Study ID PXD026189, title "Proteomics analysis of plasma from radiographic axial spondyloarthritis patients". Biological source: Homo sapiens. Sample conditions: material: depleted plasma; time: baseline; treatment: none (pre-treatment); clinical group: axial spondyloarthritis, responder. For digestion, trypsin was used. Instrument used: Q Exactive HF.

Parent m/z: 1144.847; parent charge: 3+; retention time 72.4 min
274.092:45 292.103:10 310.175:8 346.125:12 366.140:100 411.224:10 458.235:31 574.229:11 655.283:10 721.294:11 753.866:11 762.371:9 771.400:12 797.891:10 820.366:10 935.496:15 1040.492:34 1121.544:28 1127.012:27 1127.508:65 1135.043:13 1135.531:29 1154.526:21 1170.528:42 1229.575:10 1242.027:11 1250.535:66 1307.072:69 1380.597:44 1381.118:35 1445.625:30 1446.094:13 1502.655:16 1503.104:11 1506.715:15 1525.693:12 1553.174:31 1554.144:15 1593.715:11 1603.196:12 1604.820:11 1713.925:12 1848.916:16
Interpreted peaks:
y9: 935.496
y11: 1121.544
y14: 1506.715
y14++: 753.866
y21++: 1127.012
y22++: 1170.528
y23++: 1250.535
y24++: 1307.072
y25++: 1380.597
y27++: 1502.655
y28++: 1553.174
b7: 820.366
y23-NH3++: 1242.027
y29-H2O++: 1593.715
b3-H2O: 310.175
b4-H2O: 411.224
b6-H2O: 655.283
internal TDQ[+0.9840]: 346.125
y21++ isotope: 1127.508
Suggested sequence: EVVTDQ[+0.9840]FLC[+57.0215]SGTQEDESPC[+57.0215]KGESGGAVFLER
ID confidence: 85%
Share of listed intensity explained: 49%; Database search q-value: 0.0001; Taxon: Homo sapiens; Measured neutral mass: 3431.519 Da